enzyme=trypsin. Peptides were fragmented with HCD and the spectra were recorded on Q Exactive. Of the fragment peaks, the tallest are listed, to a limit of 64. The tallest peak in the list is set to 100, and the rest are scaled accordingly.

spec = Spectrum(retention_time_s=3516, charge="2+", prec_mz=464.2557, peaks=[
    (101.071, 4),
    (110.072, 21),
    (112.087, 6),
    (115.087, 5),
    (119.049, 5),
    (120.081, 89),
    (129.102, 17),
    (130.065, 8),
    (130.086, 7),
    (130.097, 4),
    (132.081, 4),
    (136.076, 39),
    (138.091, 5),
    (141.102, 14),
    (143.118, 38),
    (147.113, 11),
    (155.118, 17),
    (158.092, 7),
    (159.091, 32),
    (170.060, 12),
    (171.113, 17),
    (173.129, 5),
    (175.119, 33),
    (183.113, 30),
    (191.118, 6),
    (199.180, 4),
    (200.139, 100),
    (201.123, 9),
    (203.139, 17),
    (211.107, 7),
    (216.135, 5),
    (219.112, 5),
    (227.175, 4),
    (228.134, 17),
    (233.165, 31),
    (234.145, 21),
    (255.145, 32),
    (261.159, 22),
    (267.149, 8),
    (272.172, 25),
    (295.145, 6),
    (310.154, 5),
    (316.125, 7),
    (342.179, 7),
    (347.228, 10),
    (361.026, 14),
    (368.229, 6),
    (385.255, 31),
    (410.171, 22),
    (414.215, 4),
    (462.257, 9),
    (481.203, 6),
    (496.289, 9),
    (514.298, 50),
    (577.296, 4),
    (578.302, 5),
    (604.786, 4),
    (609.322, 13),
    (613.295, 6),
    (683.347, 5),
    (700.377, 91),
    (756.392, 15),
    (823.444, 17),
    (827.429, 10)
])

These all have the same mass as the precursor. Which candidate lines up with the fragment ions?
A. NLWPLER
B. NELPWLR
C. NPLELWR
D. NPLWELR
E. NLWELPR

E (NLWELPR).

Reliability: firm
Assignments: y1 = 175.119, y2 = 272.172, y3 = 385.255, y4 = 514.298, y5 = 700.377, b2 = 228.134, b3 = 414.215, y1-NH3 = 158.092, y2-NH3 = 255.145, y3-NH3 = 368.229, y4-H2O = 496.289, y5-NH3 = 683.347, y5-NH3^2+ = 342.179, b2-NH3 = 211.107, a2 = 200.139, imm(R-NH3) = 112.087, imm(W) = 159.091